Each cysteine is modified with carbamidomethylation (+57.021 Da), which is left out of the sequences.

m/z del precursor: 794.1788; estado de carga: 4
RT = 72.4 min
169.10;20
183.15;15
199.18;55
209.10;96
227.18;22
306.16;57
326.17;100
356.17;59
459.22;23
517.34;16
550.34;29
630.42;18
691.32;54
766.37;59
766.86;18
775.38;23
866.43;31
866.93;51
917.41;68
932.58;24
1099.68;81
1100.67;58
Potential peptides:
- AHFVSNIDGAHIADTLSPLDPASTLIIVASK, 0.60
Measured neutral mass: 3172.686 Da
Peak labels: 517.34 is y5+ | 630.42 is y6+ | 1099.68 is y11+ | 550.34 is y11++ | 209.10 is b2+ | 356.17 is b3+ | 775.38 is b15++ | 866.43 is b8-H2O+ | 766.37 is b15-H2O++ | 766.86 is b15-NH3++ | 866.93 is b17-NH3++ | 169.10 is internal PA | 199.18 is internal LI-CO | 227.18 is internal LI | 326.17 is internal PLD

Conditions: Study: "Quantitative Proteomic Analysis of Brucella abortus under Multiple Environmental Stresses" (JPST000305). Derived from Brucella abortus. Recorded for this sample: strain: 104-M; material: cells. The digestion used trypsin. Tandem mass spectra were obtained on Q Exactive.